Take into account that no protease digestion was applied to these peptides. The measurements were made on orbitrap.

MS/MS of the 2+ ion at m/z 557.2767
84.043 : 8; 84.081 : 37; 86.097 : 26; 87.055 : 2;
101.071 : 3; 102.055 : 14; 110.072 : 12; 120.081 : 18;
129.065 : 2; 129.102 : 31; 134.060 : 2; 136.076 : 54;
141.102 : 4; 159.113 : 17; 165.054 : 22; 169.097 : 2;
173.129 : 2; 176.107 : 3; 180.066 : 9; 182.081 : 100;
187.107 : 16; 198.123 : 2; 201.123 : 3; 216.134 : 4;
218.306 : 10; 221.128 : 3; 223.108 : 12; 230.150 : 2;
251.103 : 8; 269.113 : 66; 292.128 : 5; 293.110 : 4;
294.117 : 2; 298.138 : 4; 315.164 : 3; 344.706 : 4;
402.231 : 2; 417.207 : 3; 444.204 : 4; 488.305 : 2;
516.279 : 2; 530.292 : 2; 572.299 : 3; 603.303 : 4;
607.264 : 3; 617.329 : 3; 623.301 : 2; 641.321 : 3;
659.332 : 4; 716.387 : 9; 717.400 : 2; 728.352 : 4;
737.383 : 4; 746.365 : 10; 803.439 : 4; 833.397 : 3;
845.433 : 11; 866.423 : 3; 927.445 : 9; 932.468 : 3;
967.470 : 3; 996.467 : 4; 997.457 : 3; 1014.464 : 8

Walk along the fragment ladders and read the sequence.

The neutral mass of the precursor (m/z 557.2767, 2+) is 1112.539 Da.

y fragments, read from the C-terminus, starting with one water and one proton (19.018):
y1 182.081: +163.063 = Y
y2 269.113: +87.032 = S
y 927.445: +658.332 = residues not identified by this step
y 1014.464: +87.019 = S
The gap from the last y ion to the whole peptide (MH+) is 99.08, which corresponds to V

Here is the b series, read from the N-terminus and starting from a proton (1.007):
b2 187.107: +186.100 = a gap that could be S + V
b4 402.231: +215.124 = a gap that could be K + S
b5 516.279: +114.048 = N
b6 603.303: +87.024 = S
b7 716.387: +113.084 = L/I
b8 845.433: +129.046 = E
b9 932.468: +87.035 = S
The gap from the last b ion to the whole peptide (MH+, less water) is 163.07, which corresponds to Y

The steps fix VS[215.124 Da]NSLESY, where a mass stands for residues that they leave open. Leu and Ile weigh the same, so both are written L.

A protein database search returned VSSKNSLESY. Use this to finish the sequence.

215.124 = SK (calculated 215.127)
Calculated mass 1112.535 Da; observed 1112.539 Da.

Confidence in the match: firm
Annotated peaks:
  84.04 immonium E-H2O
  84.08 immonium K-NH3
  86.10 immonium L/I
  87.06 immonium N
  102.06 immonium E
  136.08 immonium Y
  159.11 a2
  169.10 b2-H2O
  173.13 int SL-CO
  182.08 y1
  187.11 b2
  198.12 int SK-H2O
  201.12 int SL
  216.13 int SK
  251.10 y2-H2O
  269.11 y2
  315.16 int NSL
  402.23 b4
  417.21 int SSKN
  516.28 b5
  603.30 b6
  716.39 b7
  845.43 b8
  927.45 y8
  932.47 b9
  996.47 y9-H2O
  997.46 y9-NH3
  1014.46 y9